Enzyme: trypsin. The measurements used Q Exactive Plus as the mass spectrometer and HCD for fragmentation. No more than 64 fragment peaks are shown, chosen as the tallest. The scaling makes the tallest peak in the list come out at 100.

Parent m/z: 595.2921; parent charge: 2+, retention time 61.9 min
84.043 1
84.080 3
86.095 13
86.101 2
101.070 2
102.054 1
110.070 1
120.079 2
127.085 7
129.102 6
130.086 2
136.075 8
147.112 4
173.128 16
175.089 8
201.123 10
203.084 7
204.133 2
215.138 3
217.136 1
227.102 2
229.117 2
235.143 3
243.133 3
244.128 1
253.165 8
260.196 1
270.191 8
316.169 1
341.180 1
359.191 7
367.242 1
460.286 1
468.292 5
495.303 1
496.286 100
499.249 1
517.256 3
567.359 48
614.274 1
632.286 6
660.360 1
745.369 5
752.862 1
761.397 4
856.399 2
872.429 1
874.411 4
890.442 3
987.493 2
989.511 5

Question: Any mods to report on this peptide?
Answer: Yes. Present: deamidation on N10.

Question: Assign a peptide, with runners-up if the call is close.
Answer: AMIELDGTPN[Deamidated]K
Chance of being right: 98%
Not ruled out: none close

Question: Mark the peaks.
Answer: 84.043 imm. E-H2O | 84.080 imm. K-NH3 | 86.095 imm. L/I | 102.054 imm. E | 129.102 y1-H2O | 130.086 y1-NH3 | 147.112 y1 | 175.089 a2 | 203.084 b2 | 244.128 y2-H2O | 316.169 b3 | 341.180 y3-H2O | 359.191 y3 | 499.249 y5-H2O | 517.256 y5 | 614.274 y6-H2O | 632.286 y6 | 745.369 y7 | 856.399 y8-H2O | 874.411 y8 | 987.493 y9

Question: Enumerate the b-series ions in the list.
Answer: b2 and b3.

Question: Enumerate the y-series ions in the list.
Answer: y1, y3, y5, y6, y7, y8 and y9.

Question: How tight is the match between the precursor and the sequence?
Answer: Theoretical m/z = 595.2921, thus error = 0.0 ppm.